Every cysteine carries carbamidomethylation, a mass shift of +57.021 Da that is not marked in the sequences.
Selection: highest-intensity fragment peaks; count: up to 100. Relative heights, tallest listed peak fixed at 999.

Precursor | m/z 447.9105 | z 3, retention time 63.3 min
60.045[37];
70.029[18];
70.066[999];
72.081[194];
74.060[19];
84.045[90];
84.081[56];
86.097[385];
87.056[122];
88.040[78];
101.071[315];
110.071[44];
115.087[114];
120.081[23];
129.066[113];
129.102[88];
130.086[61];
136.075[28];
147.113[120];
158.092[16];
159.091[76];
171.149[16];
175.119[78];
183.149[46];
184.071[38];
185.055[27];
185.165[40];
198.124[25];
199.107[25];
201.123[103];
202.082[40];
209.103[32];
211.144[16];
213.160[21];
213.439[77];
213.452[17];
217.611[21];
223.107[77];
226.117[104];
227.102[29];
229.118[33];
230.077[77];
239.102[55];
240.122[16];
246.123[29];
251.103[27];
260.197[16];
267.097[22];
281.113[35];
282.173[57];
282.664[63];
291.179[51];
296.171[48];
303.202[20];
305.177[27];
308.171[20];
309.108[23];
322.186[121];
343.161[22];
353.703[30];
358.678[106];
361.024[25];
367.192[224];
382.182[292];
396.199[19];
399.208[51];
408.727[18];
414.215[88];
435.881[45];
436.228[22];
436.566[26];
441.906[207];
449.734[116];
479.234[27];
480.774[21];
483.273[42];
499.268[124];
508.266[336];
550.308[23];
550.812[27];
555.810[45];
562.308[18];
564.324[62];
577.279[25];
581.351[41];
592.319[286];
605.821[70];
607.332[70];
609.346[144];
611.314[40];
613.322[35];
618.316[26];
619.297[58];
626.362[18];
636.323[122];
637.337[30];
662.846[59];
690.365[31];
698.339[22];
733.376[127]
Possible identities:
1) QNRPLPQWFR	99%
Monoisotopic mass: 1340.7102 Da; Error: -0.4 ppm; Explained intensity: 61%; Bonds covered: 8 of 9; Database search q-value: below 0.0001; Source protein: Large ribosomal subunit protein eL39 (CNAG_01455, J9VPZ8); Location: 19-28
Interpreted peaks:
70.066,imm. P
86.097,imm. L/I
508.266,y3+
101.071,a1+
382.182,b3-NH3+
592.319,b5-NH3+
367.192,y5++
441.906,p-H2O+++
609.346,b5+
733.376,y5+
87.056,imm. N
636.323,y4+
322.186,y2+
358.678,y5-NH3++
226.117,int(PQ)
84.045,imm. Q-NH3
175.119,y1+
159.091,imm. W
607.332,y9++
619.297,y4-NH3+
399.208,b3+
296.171,b5-H2O++
183.149,int(PL-CO)
581.351,a5+
353.703,b6++
246.123,y3-NH3++
479.234,b4-NH3+
550.812,y8++ 13C
305.177,b5++
618.316,y4-H2O+
198.124,int(PQ-CO)
550.308,y8++
120.081,imm. F
408.727,b7-H2O++
240.122,b4-NH3++
211.144,int(PL)
158.092,y1-NH3+

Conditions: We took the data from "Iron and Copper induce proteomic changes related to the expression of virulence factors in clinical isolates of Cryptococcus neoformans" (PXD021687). Sample species: Cryptococcus neoformans VNI. Sample conditions: strain: clinical isolate 2807 (VNI); material: cytoplasmic protein extract of yeast cells; medium: minimal medium. The protease used was trypsin. Tandem mass spectra were obtained on Q Exactive HF.